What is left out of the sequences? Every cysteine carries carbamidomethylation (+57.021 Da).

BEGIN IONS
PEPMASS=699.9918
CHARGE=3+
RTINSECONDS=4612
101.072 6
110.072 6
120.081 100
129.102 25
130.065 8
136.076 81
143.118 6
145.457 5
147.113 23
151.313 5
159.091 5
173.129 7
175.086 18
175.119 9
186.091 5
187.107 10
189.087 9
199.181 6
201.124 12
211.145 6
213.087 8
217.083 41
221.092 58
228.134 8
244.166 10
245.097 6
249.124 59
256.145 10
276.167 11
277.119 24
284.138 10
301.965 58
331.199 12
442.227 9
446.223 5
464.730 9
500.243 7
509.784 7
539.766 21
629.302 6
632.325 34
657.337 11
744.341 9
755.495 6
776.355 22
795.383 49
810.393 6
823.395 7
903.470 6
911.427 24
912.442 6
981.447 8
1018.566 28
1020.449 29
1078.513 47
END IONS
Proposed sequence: FEDLRDPM(+15.99)PWYSVDSPK
ID confidence: 99%
Mods: oxidation on M8
Formula: C95H136N22O30S
Calculated monoisotopic mass: 2096.9513 Da
Mass error: +1.1 ppm
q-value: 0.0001
Order not shown by the fragments: F1-E2, D3-D6, P7-M8, P9-W10, S12-V13
Labelled peaks: {"imm(F)": 120.08, "imm(Y)": 136.08, "a(2)": 249.12, "y(7)": 795.38, "y(9)": 1078.51, "y(6)": 632.33, "b(8)": 1020.45, "y(1)-H2O": 129.10, "b(2)": 277.12, "y(15) 2+": 911.43, "y(1)": 147.11, "b(6)": 776.36, "y(9) 2+": 539.77, "y(3)": 331.20, "int(PW-CO)": 256.15, "int(SV)": 187.11, "int(PW)": 284.14, "y(2)": 244.17, "int(DP)": 213.09, "int(DLRD)": 500.24, "int(PM(+15.99))": 245.10, "y(4)": 446.22, "imm(W)": 159.09}

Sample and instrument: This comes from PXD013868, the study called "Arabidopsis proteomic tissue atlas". Source organism: Arabidopsis thaliana. Digest: trypsin. MS instrument: Q Exactive HF | fragmentation: HCD.